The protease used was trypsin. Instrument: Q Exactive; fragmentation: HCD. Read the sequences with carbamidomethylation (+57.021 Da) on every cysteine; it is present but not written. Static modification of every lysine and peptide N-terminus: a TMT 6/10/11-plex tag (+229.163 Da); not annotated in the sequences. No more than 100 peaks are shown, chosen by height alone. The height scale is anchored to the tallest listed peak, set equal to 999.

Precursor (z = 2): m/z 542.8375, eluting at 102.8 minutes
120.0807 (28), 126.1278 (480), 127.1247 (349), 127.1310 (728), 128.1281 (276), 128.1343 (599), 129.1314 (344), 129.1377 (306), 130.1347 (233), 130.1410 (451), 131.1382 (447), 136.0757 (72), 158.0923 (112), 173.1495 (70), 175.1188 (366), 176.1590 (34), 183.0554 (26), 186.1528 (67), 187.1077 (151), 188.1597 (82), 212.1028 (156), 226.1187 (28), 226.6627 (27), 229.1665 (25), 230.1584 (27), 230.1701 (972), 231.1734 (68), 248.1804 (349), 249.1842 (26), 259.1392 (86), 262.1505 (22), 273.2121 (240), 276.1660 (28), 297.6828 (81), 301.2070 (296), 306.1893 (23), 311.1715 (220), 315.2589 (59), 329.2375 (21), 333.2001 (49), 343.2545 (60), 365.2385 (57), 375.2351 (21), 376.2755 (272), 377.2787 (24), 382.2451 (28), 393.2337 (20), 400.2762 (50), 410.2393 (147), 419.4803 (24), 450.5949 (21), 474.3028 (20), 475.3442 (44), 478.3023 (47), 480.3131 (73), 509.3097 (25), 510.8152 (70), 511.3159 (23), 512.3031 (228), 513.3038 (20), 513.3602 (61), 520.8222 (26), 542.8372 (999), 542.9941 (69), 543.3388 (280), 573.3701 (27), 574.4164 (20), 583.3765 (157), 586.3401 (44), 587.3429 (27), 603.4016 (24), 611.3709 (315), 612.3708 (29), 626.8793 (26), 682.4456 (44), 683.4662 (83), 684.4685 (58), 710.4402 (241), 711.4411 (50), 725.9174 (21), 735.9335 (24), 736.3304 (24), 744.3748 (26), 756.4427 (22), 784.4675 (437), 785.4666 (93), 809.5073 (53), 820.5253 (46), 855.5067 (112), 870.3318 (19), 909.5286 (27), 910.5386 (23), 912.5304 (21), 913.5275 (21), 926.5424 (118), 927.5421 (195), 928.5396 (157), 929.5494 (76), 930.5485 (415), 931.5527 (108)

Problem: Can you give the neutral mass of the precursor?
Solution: Applying (m/z − 1.00728) × 2 yields 1083.660 Da.

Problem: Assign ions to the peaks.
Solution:
* 126.1278 = tag reporter
* 127.1247 = tag reporter
* 127.1310 = tag reporter
* 128.1281 = tag reporter
* 128.1343 = tag reporter
* 129.1314 = tag reporter
* 129.1377 = tag reporter
* 130.1347 = tag reporter
* 130.1410 = tag reporter
* 131.1382 = tag reporter
* 158.0923 = y1-NH3
* 175.1188 = y1
* 230.1701 = whole tag
* 231.1734 = whole tag 13C
* 259.1392 = y2-NH3
* 273.2121 = a1
* 276.1660 = y2
* 301.2070 = b1
* 311.1715 = internal PNV
* 375.2351 = y3
* 410.2393 = internal PNVV
* 474.3028 = y4
* 509.3097 = internal PNVVV
* 512.3031 = b3
* 513.3038 = b3 13C
* 542.8372 = precursor++
* 543.3388 = precursor++ 13C
* 573.3701 = y5
* 583.3765 = a4
* 611.3709 = b4
* 612.3708 = b4 13C
* 682.4456 = a5
* 710.4402 = b5
* 711.4411 = b5 13C
* 784.4675 = y7
* 785.4666 = y7 13C
* 809.5073 = b6

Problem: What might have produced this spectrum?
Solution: {"APNVVVTR": "99%"}